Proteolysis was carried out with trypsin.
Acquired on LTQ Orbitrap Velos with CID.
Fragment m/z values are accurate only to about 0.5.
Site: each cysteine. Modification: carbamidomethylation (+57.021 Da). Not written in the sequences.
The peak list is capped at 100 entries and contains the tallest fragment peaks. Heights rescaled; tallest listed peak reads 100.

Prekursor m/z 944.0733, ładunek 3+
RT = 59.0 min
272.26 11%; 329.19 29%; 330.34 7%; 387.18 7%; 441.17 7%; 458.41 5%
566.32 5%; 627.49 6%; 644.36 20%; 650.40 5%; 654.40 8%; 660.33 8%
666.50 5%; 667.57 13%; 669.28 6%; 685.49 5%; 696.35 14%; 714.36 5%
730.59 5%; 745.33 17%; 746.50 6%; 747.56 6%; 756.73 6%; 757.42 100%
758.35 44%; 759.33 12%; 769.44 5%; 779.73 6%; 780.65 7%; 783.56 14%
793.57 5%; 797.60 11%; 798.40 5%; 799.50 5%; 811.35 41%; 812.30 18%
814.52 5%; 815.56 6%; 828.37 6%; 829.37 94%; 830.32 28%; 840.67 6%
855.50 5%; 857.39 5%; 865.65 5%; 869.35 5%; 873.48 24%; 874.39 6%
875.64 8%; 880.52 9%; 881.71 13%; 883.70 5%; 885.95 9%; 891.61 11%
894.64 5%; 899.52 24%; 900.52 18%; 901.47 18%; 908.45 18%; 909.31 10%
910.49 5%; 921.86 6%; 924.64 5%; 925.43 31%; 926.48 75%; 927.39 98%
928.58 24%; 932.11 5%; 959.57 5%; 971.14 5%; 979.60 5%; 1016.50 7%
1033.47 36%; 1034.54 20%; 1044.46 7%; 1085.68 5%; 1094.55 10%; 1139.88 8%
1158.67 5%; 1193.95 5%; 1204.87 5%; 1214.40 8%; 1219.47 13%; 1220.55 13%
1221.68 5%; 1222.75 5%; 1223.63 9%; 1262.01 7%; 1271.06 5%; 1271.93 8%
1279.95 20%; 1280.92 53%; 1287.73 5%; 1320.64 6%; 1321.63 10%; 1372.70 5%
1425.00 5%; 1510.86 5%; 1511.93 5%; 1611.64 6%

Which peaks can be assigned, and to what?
[(272.26, "y2"), (387.18, "y3"), (644.36, "y5"), (745.33, "y6"), (873.48, "y7"), (1033.47, "y8"), (1219.47, "y9"), (1320.64, "y10"), (869.35, "y14 2+"), (1193.95, "y20 2+"), (925.43, "y23 3+"), (1510.86, "b14"), (1611.64, "b15"), (899.52, "b16 2+"), (979.60, "b17 2+"), (1222.75, "b21 2+"), (1279.95, "b22 2+"), (855.50, "y7-H2O"), (1016.50, "y8-NH3"), (1321.63, "y22-H2O 2+"), (660.33, "b6-H2O"), (797.60, "b15-H2O 2+"), (746.50, "y6 M+1"), (874.39, "y7 M+1"), (1034.54, "y8 M+1"), (1511.93, "b14 M+1")]

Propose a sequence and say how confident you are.
  GILCPHENATNDTSTWCQTQEDPR | confident, 99%

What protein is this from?
Lipoprotein (MXAN_0962, Q1DDQ0), residues 837 to 860.

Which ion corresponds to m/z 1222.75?
Assignment for m/z 1222.75: b21 2+, i.e. the first 21 residues (GILCPHENATNDTSTWCQTQE), charge 2+.

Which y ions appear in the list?
y2, y3, y5, y6, y7, y8, y9, y10, y14, y20 and y23.

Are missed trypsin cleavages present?
There are none.